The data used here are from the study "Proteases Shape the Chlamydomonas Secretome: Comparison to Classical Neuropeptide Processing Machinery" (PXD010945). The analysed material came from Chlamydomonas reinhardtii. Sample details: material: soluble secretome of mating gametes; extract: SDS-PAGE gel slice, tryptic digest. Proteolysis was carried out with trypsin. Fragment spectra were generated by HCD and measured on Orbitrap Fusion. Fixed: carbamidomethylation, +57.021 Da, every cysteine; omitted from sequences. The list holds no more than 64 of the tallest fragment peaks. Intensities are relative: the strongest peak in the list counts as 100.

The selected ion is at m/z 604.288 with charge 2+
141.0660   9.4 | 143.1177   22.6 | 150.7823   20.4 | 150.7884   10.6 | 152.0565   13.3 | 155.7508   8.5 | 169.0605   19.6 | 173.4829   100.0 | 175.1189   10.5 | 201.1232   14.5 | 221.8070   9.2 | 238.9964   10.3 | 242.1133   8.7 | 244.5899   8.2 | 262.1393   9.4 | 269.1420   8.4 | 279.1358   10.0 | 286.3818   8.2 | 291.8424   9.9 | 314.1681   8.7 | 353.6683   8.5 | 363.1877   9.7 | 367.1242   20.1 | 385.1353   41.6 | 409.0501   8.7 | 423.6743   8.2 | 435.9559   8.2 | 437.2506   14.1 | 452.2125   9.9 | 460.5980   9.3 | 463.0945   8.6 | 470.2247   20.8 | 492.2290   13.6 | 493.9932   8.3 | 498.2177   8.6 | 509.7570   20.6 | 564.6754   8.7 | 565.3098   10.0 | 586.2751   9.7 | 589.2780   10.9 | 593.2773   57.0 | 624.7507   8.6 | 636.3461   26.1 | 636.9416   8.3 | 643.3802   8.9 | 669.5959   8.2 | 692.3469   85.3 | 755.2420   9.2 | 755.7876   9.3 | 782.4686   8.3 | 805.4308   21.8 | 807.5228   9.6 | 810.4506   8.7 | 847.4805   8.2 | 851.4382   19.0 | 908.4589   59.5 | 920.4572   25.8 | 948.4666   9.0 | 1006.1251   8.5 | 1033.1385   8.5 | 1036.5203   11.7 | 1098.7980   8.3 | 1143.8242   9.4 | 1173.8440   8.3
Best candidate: EGTDIVTETDK - firm, 99%
Molecular formula: C49H82N12O23
Calculated mass: 1206.5616 Da
Protein: Inositol-1-monophosphatase (CHLRE_02g085900v5, A8I8K4)
Position in protein: 69-79
Protein's organism: Chlamydomonas reinhardtii
Precursor neutral mass: 1206.561 Da
What each peak is:
b2-H2O 169.0605
y2 262.1393
y3 363.1877
b4-H2O 385.1353
y4 492.2290
b5-H2O 498.2177
y5 593.2773
y6 692.3469
y7 805.4308
y8 920.4572
Likely also present: GLQGSQAQYVR (2+), giving y1 175.1189, y3 437.2506, y4 565.3098, y5 636.3461, y7 851.4382, y8 908.4589, y9 1036.5203